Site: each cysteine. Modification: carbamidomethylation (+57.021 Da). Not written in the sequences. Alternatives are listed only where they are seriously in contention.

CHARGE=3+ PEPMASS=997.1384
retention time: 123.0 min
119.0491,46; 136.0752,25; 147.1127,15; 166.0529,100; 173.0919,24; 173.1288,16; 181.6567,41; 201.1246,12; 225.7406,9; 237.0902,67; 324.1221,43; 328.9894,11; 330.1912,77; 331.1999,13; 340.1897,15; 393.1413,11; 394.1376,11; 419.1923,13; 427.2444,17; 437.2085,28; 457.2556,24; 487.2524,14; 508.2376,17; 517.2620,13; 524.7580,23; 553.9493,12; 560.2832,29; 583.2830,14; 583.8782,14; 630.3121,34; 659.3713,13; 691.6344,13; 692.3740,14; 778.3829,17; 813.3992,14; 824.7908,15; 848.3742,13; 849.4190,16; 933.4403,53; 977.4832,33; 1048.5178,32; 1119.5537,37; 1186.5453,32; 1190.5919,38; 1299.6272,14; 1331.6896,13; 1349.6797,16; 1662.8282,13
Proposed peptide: VNEALHNAQAAASAYNDAAGEQLTAALSAM(ox) - 90%
Modifications: oxidation on M30; Molecular formula: C124H197N37O47S; Monoisotopic mass: 2988.3883 Da; Mass error: +1.7 ppm; Backbone bonds with an ion: 11 of 29; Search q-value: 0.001; Protein: ESX-1 secretion-associated protein EspL (espL, P9WJB9); Taxon: Mycobacterium tuberculosis
Peak annotations:
- Y immonium, 136.0752
- y1, 166.0529
- y2-CH4SO, 173.0919
- int(LS-CO), 173.1288
- int(LS), 201.1246
- y2, 237.0902
- y3, 324.1221
- int(YND), 393.1413
- y4-H2O, 419.1923
- y4, 437.2085
- y5, 508.2376
- b10 2+, 524.7580
- b11 2+, 560.2832
- b13-H2O 2+, 630.3121
- b7, 778.3829
- b8, 849.4190
- b9, 977.4832
- b10, 1048.5178
- b11, 1119.5537
- b12, 1190.5919

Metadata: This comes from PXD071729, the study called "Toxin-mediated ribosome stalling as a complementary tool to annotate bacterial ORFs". The sample originates from Mycobacterium tuberculosis H37Rv. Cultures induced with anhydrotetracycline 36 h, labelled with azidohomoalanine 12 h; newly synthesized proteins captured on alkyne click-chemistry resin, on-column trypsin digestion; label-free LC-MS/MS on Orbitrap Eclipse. Enzymatic digestion was performed using trypsin. Which instrument? Orbitrap Eclipse.